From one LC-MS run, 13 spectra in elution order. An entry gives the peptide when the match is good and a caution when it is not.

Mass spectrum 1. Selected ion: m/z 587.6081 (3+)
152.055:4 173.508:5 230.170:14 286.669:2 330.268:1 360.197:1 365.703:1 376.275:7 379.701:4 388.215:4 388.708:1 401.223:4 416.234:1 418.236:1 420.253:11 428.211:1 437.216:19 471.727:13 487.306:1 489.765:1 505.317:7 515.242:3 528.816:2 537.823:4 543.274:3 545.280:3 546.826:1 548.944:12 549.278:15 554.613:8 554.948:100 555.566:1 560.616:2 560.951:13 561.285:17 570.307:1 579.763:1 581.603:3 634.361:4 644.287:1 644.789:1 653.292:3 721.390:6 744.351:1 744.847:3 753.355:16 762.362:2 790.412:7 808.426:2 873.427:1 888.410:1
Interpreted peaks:
whole tag: 230.170
b3^2+: 286.669
y1: 376.275
b5^2+: 379.701
b2: 416.234
b6-H2O^2+: 428.211
b6^2+: 437.216
b7-H3PO4^2+: 471.727
y2-H2O: 487.306
y2: 505.317
b8-H3PO4^2+: 515.242
prec-H3PO4^3+: 554.948
b9-H3PO4^2+: 579.763
prec-H2O^3+: 581.603
y3: 634.361
b10-H3PO4^2+: 644.287
b10-H3PO4^2+ isotope: 644.789
y4: 721.390
y5-H3PO4: 790.412
b6: 873.427
Best candidate: (tmt)-GERGEDS(ph)SEEK(tmt)
Probability correct: 98%
Modifications: a TMT 6/10/11-plex tag on the N-terminus, phosphorylation on S7 and a TMT 6/10/11-plex tag on K11; Chemical formula: C62[13C]8H116N17[15N]2O31P; Matched intensity: 57%

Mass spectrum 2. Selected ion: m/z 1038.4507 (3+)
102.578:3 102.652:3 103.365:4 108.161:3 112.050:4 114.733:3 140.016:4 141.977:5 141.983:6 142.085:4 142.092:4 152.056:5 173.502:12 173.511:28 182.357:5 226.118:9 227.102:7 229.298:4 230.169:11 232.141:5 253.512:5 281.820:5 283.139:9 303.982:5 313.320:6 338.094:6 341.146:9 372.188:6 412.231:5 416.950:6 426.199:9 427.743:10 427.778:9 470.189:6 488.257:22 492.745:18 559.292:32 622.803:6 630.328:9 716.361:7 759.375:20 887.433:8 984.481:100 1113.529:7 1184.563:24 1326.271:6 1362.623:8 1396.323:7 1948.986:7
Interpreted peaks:
int(PQ): 226.118
b2-H2O: 227.102
whole tag: 230.169
y2: 232.141
int(PDQ): 341.146
int(AEPQ): 426.199
int(PDQE): 470.189
y5: 488.257
y10^2+: 492.745
y6: 559.292
y7: 630.328
y8: 759.375
y9: 887.433
y10: 984.481
y11: 1113.529
y12: 1184.563
b11-H3PO4: 1362.623
Best candidate: (ac)-TTESGSDSES(ph)K(tmt)PDQEAEPQEAAGAQGR
Probability correct: 20%
Alternative assignments: (ac)-TTES(ph)GSDSESK(tmt)PDQEAEPQEAAGAQGR - 15%; (ac)-TTESGSDS(ph)ESK(tmt)PDQEAEPQEAAGAQGR - 15%; (ac)-TTESGS(ph)DSESK(tmt)PDQEAEPQEAAGAQGR - 15%; anything else - 35%
The doubt is over which residue is modified.

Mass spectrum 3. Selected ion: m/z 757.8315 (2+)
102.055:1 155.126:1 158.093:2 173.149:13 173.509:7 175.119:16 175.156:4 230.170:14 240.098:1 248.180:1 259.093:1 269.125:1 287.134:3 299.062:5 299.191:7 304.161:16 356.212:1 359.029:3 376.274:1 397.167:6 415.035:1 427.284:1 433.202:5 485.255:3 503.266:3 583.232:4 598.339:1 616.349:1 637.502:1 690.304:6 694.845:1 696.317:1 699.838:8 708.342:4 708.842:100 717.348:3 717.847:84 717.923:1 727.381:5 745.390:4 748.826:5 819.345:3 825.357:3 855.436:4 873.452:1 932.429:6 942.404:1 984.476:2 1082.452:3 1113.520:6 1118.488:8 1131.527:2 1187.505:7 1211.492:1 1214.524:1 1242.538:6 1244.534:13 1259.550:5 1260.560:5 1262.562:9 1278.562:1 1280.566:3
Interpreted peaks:
imm. E: 102.055
y1-NH3: 158.093
y1: 175.119
whole tag: 230.170
int(EE): 259.093
y2-NH3: 287.134
y2: 304.161
b2-H3PO4: 356.212
b1: 397.167
y3: 433.202
b3-H3PO4: 485.255
b3: 583.232
b4-H3PO4: 598.339
y5: 690.304
b4: 696.317
prec-H3PO4^2+: 708.842
b5-H3PO4: 727.381
prec-H2O^2+: 748.826
y6: 819.345
b5: 825.357
b6-H3PO4: 855.436
y7: 932.429
b7-H3PO4: 984.476
b7: 1082.452
b8-H3PO4: 1113.520
y9: 1118.488
b8: 1211.492
Best candidate: (tmt)-S(ph)GELEQEEER
Probability correct: 99%
Modifications: a TMT 6/10/11-plex tag on the N-terminus and phosphorylation on S1; Chemical formula: C55[13C]4H97N15[15N]O28P; Matched intensity: 51%

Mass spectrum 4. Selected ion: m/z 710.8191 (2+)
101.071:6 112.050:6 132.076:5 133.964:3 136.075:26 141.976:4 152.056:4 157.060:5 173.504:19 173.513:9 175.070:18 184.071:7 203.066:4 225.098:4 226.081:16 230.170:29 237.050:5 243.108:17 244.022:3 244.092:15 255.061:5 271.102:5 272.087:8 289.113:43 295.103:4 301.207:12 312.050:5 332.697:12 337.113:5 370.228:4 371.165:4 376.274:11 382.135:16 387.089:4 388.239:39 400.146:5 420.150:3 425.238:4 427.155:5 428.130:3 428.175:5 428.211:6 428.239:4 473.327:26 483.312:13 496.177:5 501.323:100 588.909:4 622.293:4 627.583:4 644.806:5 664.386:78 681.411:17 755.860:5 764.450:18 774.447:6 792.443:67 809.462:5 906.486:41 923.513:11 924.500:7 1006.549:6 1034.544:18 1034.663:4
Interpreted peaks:
imm. Q: 101.071
imm. Y: 136.075
y2-H3PO4: 175.070
whole tag: 230.170
int(QN): 243.108
y3-H3PO4: 289.113
b1: 301.207
b2-H2O: 370.228
int(QNQ): 371.165
y3: 387.089
b2: 388.239
a3: 473.327
b3-H2O: 483.312
b3: 501.323
b4: 664.386
a5: 764.450
b5: 792.443
b6: 906.486
a7: 1006.549
b7: 1034.544
Best candidate: (tmt)-ASIYQNQNS(ph)S
Probability correct: 65%
Alternative assignments: (tmt)-ASIYQNQNSS(ph) - 35%
The doubt is over which residue is modified.

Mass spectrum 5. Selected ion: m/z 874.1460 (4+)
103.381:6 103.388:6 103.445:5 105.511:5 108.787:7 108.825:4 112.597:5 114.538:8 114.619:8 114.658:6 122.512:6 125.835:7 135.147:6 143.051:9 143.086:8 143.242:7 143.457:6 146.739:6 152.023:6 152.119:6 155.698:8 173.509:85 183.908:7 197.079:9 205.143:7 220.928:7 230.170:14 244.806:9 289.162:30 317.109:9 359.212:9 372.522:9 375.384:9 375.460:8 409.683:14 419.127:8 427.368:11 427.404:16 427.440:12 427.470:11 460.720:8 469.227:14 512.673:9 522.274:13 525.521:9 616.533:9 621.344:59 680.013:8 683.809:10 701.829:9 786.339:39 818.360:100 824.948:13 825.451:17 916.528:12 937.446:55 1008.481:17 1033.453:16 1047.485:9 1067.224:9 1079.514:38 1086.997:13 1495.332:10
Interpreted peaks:
whole tag: 230.170
y3: 289.162
int(SND): 317.109
b1: 359.212
y8^2+: 409.683
b2: 522.274
b3: 621.344
y8: 818.360
b6: 937.446
b7: 1008.481
y10: 1033.453
b8: 1079.514
Best candidate: (tmt)-EYVSNDAAQS(ph)DDEEK(tmt)LQSQPTDTDGGR
Probability correct: 85%
Alternative assignments: (tmt)-EYVSNDAAQSDDEEK(tmt)LQS(ph)QPTDTDGGR - 5%
The doubt is over which residue is modified.
Modifications: a TMT 6/10/11-plex tag on the N-terminus, phosphorylation on S10 and a TMT 6/10/11-plex tag on K15; Chemical formula: C134[13C]8H224N37[15N]2O61P; Matched intensity: 41%

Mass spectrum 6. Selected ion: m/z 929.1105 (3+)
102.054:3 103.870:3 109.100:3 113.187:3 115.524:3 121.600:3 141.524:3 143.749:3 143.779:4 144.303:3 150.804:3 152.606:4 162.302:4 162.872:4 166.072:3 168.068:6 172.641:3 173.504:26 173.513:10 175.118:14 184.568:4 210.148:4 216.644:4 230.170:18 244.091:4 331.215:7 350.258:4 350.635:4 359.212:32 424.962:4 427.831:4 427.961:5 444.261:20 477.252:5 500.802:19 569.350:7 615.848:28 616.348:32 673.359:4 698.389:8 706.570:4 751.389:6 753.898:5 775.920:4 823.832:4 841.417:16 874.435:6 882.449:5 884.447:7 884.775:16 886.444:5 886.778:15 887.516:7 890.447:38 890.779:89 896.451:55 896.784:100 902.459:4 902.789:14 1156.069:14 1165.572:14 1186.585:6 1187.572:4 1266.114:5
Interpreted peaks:
imm. E: 102.054
y1: 175.118
whole tag: 230.170
y3^2+: 331.215
b1: 359.212
y5^2+: 444.261
y6^2+: 500.802
b3: 569.350
y8^2+: 615.848
int(EK(tmt)E): 616.348
y9^2+: 673.359
b4: 698.389
y11-H3PO4^2+: 751.389
b6-NH3: 882.449
y5: 887.516
prec-H3PO4^3+: 896.451
prec-H3PO4^3+ isotope: 896.784
b9: 1186.585
Best candidate: (tmt)-EPLENSASESS(ph)DTELPEK(tmt)ER
Probability correct: 60%
Alternative assignments: (tmt)-EPLENSASES(ph)SDTELPEK(tmt)ER - 35%
The doubt is over which residue is modified.

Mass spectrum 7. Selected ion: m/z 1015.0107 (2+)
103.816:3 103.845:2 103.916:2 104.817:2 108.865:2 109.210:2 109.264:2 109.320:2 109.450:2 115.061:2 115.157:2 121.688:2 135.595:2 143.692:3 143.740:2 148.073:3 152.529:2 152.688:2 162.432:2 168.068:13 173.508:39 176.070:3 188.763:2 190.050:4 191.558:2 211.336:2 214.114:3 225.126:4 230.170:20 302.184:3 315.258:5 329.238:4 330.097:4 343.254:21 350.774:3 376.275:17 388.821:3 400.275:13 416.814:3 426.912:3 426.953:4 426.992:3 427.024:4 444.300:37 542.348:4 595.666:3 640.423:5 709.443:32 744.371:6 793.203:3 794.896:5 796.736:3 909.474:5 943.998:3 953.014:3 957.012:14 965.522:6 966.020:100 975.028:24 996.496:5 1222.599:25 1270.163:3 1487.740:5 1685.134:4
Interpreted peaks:
whole tag: 230.170
a1: 315.258
b1: 343.254
y1: 376.275
b2: 444.300
b4: 640.423
b5-H3PO4: 709.443
y12-H3PO4^2+: 744.371
y13-H3PO4^2+: 794.896
y6: 909.474
prec-H3PO4^2+: 966.020
y7: 996.496
y9: 1222.599
y12-H3PO4: 1487.740
Best candidate: (tmt)-LTPVS(ph)PESSSTEEK(tmt)
Probability correct: 99%
Modifications: a TMT 6/10/11-plex tag on the N-terminus, phosphorylation on S5 and a TMT 6/10/11-plex tag on K14; Chemical formula: C78[13C]8H144N17[15N]2O34P; Matched intensity: 56%

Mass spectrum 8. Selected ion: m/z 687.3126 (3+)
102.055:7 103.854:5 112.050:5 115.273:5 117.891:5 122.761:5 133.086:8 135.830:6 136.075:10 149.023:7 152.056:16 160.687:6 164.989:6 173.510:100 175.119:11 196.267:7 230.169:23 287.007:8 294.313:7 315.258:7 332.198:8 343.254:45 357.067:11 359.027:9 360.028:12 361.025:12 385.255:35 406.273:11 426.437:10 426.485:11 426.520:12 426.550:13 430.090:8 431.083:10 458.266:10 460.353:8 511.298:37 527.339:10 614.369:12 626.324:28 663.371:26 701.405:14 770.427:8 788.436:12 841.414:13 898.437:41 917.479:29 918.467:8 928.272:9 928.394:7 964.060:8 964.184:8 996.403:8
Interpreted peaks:
imm. E: 102.055
y1: 175.119
whole tag: 230.169
a1: 315.258
b1: 343.254
y3: 385.255
y5-H3PO4: 511.298
b3: 527.339
b4: 614.369
y6-H3PO4: 626.324
b5: 701.405
b6-H2O: 770.427
b6: 788.436
y8-H3PO4: 841.414
y9-H3PO4: 898.437
b7: 917.479
Best candidate: (tmt)-LPSSSSEM(ox)GSQDGS(ph)PLR
Probability correct: 99%
Modifications: a TMT 6/10/11-plex tag on the N-terminus, oxidation on M8 and phosphorylation on S14; Chemical formula: C77[13C]4H136N22[15N]O35PS; Matched intensity: 44%

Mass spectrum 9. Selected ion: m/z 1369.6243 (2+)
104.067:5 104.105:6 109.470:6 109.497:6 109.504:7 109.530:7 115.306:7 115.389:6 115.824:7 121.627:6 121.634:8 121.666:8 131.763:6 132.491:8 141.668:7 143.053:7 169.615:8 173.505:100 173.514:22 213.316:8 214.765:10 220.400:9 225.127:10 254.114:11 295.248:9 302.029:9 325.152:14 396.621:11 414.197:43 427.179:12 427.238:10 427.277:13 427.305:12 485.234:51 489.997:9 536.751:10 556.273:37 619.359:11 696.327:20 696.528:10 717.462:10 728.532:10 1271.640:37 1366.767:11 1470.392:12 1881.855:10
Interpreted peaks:
b3-H2O: 254.114
b4-H2O: 325.152
b5: 414.197
b6: 485.234
b7: 556.273
y4: 619.359
b9-H2O: 696.327
y12: 1271.640
Best candidate: (ac)-AASAAAASAAAASAASGS(ph)PGPGEGSAGGEK(tmt)
Probability correct: 35%
Alternative assignments: (ac)-AASAAAASAAAASAAS(ph)GSPGPGEGSAGGEK(tmt) - 10%; (ac)-AASAAAASAAAAS(ph)AASGSPGPGEGSAGGEK(tmt) - 5%; anything else - 50%
The doubt is over which residue is modified.

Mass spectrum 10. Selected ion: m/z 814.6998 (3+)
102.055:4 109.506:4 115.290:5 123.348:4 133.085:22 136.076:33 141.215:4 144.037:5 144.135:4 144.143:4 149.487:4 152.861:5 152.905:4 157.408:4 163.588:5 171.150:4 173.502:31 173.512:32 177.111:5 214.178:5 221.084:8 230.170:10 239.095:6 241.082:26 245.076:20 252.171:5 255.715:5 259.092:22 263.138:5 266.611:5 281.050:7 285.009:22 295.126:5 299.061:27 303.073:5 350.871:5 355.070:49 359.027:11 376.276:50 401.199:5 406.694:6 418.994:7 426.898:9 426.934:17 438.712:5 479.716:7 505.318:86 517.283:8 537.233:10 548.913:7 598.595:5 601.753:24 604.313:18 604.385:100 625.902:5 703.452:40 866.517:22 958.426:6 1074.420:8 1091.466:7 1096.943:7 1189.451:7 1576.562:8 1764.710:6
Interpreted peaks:
imm. E: 102.055
imm. Y: 136.076
whole tag: 230.170
int(EE-H2O): 241.082
int(ED): 245.076
int(EE): 259.092
int(YV): 263.138
y1: 376.276
y2: 505.318
b3: 517.283
b4: 604.313
y3: 604.385
y4: 703.452
y5: 866.517
b8: 1074.420
b9-H3PO4: 1091.466
b9: 1189.451
b12: 1576.562
Best candidate: (tmt)-TADSS(ph)SSEDEEEYVVEK(tmt)
Probability correct: 55%
Alternative assignments: (tmt)-TADSSS(ph)SEDEEEYVVEK(tmt) - 30%; (tmt)-TADSSSS(ph)EDEEEYVVEK(tmt) - 10%
The doubt is over which residue is modified.

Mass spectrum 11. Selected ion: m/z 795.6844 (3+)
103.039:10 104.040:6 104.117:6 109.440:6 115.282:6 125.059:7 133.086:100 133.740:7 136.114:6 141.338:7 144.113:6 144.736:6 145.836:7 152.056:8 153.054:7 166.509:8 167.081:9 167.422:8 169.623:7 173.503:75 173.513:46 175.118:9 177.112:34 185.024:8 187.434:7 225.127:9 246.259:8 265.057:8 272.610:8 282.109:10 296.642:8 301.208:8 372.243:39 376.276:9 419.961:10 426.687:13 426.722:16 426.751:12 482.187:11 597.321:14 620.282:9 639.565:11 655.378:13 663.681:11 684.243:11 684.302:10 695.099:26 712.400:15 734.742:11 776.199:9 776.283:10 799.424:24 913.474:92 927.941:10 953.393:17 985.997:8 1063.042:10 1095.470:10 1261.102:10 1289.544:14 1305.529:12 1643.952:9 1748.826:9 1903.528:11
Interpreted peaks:
y1: 175.118
b1: 301.208
b2: 372.243
b4: 655.378
b5: 712.400
b6: 799.424
b7: 913.474
y8: 953.393
Best candidate: (tmt)-AAPWGSNPS(ph)PSAESTQAM(ox)DR
Probability correct: 55%
Alternative assignments: (tmt)-AAPWGSNPSPS(ph)AESTQAM(ox)DR - 25%; anything else - 20%
The doubt is over which residue is modified.

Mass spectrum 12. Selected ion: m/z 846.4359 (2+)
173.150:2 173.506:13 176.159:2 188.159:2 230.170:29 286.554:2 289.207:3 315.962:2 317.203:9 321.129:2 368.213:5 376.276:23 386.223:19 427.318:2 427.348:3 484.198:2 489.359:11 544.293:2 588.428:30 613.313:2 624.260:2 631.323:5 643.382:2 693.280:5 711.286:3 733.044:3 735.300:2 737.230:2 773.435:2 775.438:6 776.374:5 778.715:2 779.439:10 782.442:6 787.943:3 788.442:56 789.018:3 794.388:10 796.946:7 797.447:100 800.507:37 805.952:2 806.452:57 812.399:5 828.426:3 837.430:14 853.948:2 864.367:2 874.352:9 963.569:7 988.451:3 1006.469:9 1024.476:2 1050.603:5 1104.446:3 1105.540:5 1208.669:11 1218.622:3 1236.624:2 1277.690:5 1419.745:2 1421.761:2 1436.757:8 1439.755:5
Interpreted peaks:
whole tag: 230.170
a1: 289.207
b1: 317.203
y1: 376.276
b2-H3PO4: 386.223
b2: 484.198
y2: 489.359
b4-H3PO4: 544.293
y3: 588.428
b4-H2O: 624.260
b5-H3PO4: 631.323
b5-H2O: 711.286
b6-H3PO4: 794.388
prec-H3PO4^2+: 797.447
y5: 800.507
prec-H2O^2+: 837.430
b6-H2O: 874.352
y6: 963.569
b8-H3PO4: 1006.469
y7: 1050.603
b8: 1104.446
b9-H3PO4: 1105.540
y9: 1208.669
b10-H3PO4: 1218.622
y10-H3PO4: 1277.690
Best candidate: (tmt)-SS(ph)GTSYPDVLK(tmt)
Probability correct: 98%
Modifications: a TMT 6/10/11-plex tag on the N-terminus, phosphorylation on S2 and a TMT 6/10/11-plex tag on K11; Chemical formula: C66[13C]8H121N14[15N]2O26P; Matched intensity: 59%

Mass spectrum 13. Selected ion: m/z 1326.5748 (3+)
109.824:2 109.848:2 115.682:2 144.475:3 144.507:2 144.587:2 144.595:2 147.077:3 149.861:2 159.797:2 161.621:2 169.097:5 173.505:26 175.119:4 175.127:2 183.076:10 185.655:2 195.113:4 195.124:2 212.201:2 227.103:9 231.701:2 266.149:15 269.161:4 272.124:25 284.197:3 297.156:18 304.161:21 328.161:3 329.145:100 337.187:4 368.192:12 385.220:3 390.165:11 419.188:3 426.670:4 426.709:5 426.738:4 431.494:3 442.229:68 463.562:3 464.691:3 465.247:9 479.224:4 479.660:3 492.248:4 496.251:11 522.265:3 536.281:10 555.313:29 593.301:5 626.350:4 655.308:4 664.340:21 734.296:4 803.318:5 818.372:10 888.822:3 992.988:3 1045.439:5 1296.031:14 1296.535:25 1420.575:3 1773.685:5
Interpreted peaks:
int(AP): 169.097
y1: 175.119
b2-H2O: 183.076
int(PP): 195.113
int(PE): 227.103
int(PAP): 266.149
b3: 272.124
int(GLL): 284.197
int(PAQ): 297.156
y2: 304.161
int(AQAG): 328.161
b4: 329.145
int(APAP): 337.187
int(APAQ): 368.192
int(PEY): 390.165
y3: 419.188
b5: 442.229
int(PAPAQ): 465.247
int(PPAPE): 492.248
int(PAQAGA): 496.251
int(PAPAQA): 536.281
b6: 555.313
b7: 626.350
int(PPAPEY): 655.308
y6: 734.296
y7-H3PO4: 803.318
y9-H3PO4: 1045.439
y22-H3PO4^2+: 1296.031
y22-H3PO4^2+ isotope: 1296.535
y15-H3PO4: 1773.685
Best candidate: (ac)-SAAGLLAPAPAQAGAPPAPEYYPEEDEELES(ph)AEDDER
Probability correct: 90%
Modifications: acetylation on the N-terminus and phosphorylation on S31; Chemical formula: C168H250N41O69P; Matched intensity: 75%

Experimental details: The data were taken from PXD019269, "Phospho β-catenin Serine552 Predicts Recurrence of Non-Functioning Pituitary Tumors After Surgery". This one is from Homo sapiens. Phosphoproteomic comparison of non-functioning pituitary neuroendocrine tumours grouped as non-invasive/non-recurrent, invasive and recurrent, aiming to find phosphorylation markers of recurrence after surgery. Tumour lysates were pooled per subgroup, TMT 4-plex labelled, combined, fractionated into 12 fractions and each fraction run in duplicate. SDS lysis of frozen tumour tissue, pooling per subgroup, trypsin digestion, TMT 4-plex labelling, basic pH RP fractionation into 12 fractions, TiO2 phosphopeptide enrichment; nanoLC-MS/MS on Orbitrap Fusion/Velos, HCD, data-dependent. Experimental condition: material: pituitary tumour tissue; clinical group: non-functioning pituitary tumour; extract: TiO2 phosphopeptide enrichment; tmt channels: non-invasive/non-recurrent (126), invasive (127, 129), recurrent (130); fraction: bRPLC fraction 1. enzyme=trypsin. Fragmentation method: HCD.